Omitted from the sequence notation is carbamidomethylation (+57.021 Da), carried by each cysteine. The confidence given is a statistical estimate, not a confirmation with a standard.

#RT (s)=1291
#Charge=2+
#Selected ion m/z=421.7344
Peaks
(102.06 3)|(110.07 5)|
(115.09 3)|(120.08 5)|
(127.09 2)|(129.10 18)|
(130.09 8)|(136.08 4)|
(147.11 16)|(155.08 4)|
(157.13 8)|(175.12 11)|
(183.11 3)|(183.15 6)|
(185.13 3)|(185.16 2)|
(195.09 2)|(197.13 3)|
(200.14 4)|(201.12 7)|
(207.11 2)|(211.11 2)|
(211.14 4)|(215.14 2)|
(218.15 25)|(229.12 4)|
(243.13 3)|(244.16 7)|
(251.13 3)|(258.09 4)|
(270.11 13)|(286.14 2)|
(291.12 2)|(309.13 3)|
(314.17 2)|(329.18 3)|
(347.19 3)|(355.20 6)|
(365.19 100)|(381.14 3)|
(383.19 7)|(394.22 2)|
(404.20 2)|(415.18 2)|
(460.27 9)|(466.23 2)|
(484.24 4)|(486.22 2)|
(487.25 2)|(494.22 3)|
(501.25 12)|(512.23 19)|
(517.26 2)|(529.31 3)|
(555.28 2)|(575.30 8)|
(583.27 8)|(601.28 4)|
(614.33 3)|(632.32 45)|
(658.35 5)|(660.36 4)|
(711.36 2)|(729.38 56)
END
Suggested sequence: IPGDLEAK (prob. 99%)
Modifications: none | Chemical formula: C37H63N9O13 | Precursor error: -0.3 ppm | Backbone bonds with an ion: 7 of 7 | Protein: Uncharacterized protein LOC116302668 (LOC116302668, A0A6P8IM20) | Observed mass: 841.454 Da
Marked peaks: 102.06 is immonium E, 127.09 is internal-PG-CO, 129.10 is y1-H2O, 130.09 is y1-NH3, 147.11 is y1, 155.08 is internal-PG, 183.15 is a2, 200.14 is y2-H2O, 201.12 is y2-NH3, 211.14 is b2, 215.14 is internal-LE-CO, 218.15 is y2, 229.12 is internal-DL, 243.13 is internal-LE, 270.11 is internal-PGD, 286.14 is internal-GDL, 314.17 is internal-LEA, 329.18 is y3-H2O, 347.19 is y3, 355.20 is a4, 365.19 is y7++, 383.19 is b4, 415.18 is internal-GDLE, 460.27 is y4, 512.23 is internal-PGDLE, 575.30 is y5, 583.27 is internal-PGDLEA, 632.32 is y6, 711.36 is y7-H2O, 729.38 is y7

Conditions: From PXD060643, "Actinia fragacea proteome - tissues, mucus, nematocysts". The sample analysed here came from Actinia fragacea. The digestion used trypsin. The mass spectrometer was Q Exactive HF.